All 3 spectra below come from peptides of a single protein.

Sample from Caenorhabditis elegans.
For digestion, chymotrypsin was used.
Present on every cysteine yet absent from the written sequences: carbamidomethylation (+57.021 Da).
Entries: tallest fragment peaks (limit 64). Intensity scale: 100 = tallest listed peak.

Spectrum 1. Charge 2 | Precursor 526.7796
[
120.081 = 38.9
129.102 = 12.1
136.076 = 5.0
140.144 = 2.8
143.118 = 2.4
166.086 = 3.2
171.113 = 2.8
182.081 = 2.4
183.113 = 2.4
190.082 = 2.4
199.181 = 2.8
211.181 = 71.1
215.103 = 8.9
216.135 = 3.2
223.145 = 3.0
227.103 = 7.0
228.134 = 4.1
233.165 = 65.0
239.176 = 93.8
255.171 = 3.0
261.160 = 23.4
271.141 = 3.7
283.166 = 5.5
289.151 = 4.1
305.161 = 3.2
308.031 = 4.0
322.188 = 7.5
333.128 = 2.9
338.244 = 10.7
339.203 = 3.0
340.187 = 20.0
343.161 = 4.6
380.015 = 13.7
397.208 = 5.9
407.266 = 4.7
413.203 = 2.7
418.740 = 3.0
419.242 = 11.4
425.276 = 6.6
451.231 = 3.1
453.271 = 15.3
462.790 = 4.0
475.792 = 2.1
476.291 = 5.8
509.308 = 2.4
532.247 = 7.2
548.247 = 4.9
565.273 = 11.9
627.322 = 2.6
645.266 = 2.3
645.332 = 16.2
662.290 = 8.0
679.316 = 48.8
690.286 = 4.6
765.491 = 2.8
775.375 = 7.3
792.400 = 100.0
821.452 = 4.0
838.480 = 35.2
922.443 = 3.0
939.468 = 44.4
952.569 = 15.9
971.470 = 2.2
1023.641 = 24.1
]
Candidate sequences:
#1 IFLNNERF, 99%
What each peak is:
imm(F): 120.081
y1: 166.086
int(LN): 228.134
a2: 233.165
b2: 261.160
y2-NH3: 305.161
y2: 322.188
y3: 451.231
y4-NH3: 548.247
y4: 565.273
y5-NH3: 662.290
y5: 679.316
y6-NH3: 775.375
y6: 792.400
y7-NH3: 922.443
y7: 939.468

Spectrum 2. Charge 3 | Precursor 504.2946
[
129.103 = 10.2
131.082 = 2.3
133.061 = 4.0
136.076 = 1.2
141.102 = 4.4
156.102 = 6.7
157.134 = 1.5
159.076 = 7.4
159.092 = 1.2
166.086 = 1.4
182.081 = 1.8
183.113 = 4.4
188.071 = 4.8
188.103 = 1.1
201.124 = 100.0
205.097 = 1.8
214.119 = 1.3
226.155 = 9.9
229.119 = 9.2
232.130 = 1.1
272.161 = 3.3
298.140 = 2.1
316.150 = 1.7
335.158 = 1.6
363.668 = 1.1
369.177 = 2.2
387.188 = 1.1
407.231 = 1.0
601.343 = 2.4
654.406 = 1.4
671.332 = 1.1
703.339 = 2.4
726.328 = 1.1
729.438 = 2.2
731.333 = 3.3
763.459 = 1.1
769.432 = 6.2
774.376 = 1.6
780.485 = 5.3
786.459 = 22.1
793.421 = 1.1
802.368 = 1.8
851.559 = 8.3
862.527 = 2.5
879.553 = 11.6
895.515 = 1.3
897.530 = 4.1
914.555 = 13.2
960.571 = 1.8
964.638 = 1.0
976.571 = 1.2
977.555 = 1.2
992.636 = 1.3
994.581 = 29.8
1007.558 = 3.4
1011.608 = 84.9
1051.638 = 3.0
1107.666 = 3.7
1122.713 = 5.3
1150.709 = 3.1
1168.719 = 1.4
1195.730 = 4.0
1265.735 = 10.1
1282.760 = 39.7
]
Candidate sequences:
#1 DISALPKGKRVNVN, 99%
What each peak is:
int(SA-CO): 131.082
y1: 133.061
int(SA): 159.076
a2: 201.124
y2-H2O: 214.119
int(PK): 226.155
b2: 229.119
y2: 232.130
int(ISA): 272.161
b3-H2O: 298.140
b3: 316.150
b4-H2O: 369.177
b4: 387.188
y5: 601.343
y6: 729.438
y7-NH3: 769.432
y7: 786.459
y8-NH3: 897.530
y8: 914.555
y9-NH3: 994.581
y9: 1011.608
y10-NH3: 1107.666
y11: 1195.730
y12-NH3: 1265.735
y12: 1282.760

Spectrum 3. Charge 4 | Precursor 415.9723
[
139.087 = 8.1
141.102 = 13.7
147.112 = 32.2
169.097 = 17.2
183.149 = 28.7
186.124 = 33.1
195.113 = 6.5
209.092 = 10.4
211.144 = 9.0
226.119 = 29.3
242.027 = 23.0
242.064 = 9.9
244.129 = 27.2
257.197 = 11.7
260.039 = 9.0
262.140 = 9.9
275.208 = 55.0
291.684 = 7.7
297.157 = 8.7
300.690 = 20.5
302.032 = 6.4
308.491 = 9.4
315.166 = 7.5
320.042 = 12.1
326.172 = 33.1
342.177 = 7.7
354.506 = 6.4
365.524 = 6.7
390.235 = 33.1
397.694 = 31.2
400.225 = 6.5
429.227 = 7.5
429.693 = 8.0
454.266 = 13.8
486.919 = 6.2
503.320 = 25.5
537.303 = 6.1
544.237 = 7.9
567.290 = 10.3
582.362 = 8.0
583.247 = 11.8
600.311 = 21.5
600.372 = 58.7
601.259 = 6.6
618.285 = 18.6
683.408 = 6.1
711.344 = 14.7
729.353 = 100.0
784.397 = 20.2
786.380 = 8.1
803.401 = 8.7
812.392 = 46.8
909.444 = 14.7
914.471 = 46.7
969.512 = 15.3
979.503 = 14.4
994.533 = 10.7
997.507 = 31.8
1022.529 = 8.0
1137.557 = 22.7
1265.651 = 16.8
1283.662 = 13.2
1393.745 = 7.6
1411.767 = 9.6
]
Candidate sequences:
#1 GKEEREGKM(+15.99)PLDKK, 99%
What each peak is:
y1: 147.112
b2-NH3: 169.097
int(PL-CO): 183.149
b2: 186.124
int(PL): 211.144
int(DK): 244.129
y2-H2O: 257.197
y2: 275.208
y5-H2O++: 291.684
b3-H2O: 297.157
y5++: 300.690
b3: 315.166
int(PLD): 326.172
b9+++: 354.506
y3: 390.235
int(PLDK): 454.266
y4: 503.320
int(EERE): 544.237
y5-H2O: 582.362
b5: 600.311
y5: 600.372
y6-CH4SO: 683.408
b6-H2O: 711.344
b6: 729.353
b7: 786.380
b8: 914.471
b9-CH4SO: 997.507

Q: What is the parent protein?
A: Galectin (lec-5, G5EFI4).

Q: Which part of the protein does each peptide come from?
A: DISALPKGKRVNVN (199-212), GKEEREGKMPLDKK (244-257), IFLNNERF (273-280).

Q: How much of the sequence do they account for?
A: The peptides cover 36 of the 314 residues, i.e. 11%.